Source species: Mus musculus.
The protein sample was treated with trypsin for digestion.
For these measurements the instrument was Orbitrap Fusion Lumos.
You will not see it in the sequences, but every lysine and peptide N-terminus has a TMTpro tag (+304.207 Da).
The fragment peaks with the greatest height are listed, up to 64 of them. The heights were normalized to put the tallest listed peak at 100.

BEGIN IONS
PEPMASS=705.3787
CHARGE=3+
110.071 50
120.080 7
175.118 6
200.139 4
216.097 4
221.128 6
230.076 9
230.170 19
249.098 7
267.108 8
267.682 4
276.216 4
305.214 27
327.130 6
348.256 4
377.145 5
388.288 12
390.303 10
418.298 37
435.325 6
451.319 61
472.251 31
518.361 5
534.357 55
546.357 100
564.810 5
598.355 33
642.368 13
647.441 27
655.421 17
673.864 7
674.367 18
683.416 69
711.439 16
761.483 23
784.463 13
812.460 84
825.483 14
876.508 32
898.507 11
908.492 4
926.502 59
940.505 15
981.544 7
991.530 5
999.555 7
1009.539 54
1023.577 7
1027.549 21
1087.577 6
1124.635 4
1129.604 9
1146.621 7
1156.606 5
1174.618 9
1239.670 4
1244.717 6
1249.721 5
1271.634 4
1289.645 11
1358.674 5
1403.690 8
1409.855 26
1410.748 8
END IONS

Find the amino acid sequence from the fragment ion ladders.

The 3+ precursor ion, m/z 705.3787, has neutral mass 2113.114 Da.

y series, reading in from the C-terminus, initial value water plus a proton (19.018):
y1 451.319: +432.301 = K(+304.21)
y2 598.355: +147.036 = M(+15.99)
y3 711.439: +113.084 = L/I
y4 825.483: +114.044 = N
y5 940.505: +115.022 = perhaps D
y6 1087.577: +147.072 = F
Delta (MH+ - last y): 1026.54 = a gap that this step does not resolve

Starting from a proton (1.007), the b series reads from the N-terminus:
b1 418.298: +417.291 = L/I with the terminal +304.21
b2 546.357: +128.059 = Q
b3 683.416: +137.059 = H
b4 812.460: +129.044 = E
b5 926.502: +114.042 = N
b6 1027.549: +101.047 = T
b7 1174.618: +147.069 = F
b8 1289.645: +115.027 = perhaps D
b9 1403.690: +114.045 = N
From the end of the b ladder to the whole peptide (MH+, less water): 692.42 = a gap that this step does not resolve

These singly charged ions give only part of the sequence: LQHENTF<gap 115.027>NLM[Oxidation]K. Read L as L or I.

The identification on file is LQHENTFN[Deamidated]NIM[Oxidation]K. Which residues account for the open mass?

N[Deamidated] accounts for the 115.027 gap (calc. 115.027).
Total: 2113.112 Da calculated, 2113.114 Da from the precursor.

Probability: 0.99
Annotation: [(110.071, "immonium H"), (120.080, "immonium F"), (216.097, "int NT"), (230.076, "int N[Deamidated]N"), (249.098, "int HE-H2O"), (267.108, "int HE"), (305.214, "intact tag"), (377.145, "int FN[Deamidated]N"), (390.303, "a1"), (418.298, "b1"), (451.319, "y1"), (518.361, "a2"), (534.357, "y2-CH4SO"), (546.357, "b2"), (598.355, "y2"), (647.441, "y3-CH4SO"), (655.421, "a3"), (683.416, "b3"), (711.439, "y3"), (761.483, "y4-CH4SO"), (784.463, "a4"), (812.460, "b4"), (825.483, "y4"), (876.508, "y5-CH4SO"), (898.507, "a5"), (908.492, "b5-H2O"), (926.502, "b5"), (940.505, "y5"), (999.555, "a6"), (1009.539, "b6-H2O"), (1023.577, "y6-CH4SO"), (1027.549, "b6"), (1087.577, "y6"), (1146.621, "a7"), (1156.606, "b7-H2O"), (1174.618, "b7"), (1271.634, "b8-H2O"), (1289.645, "b8"), (1403.690, "b9")]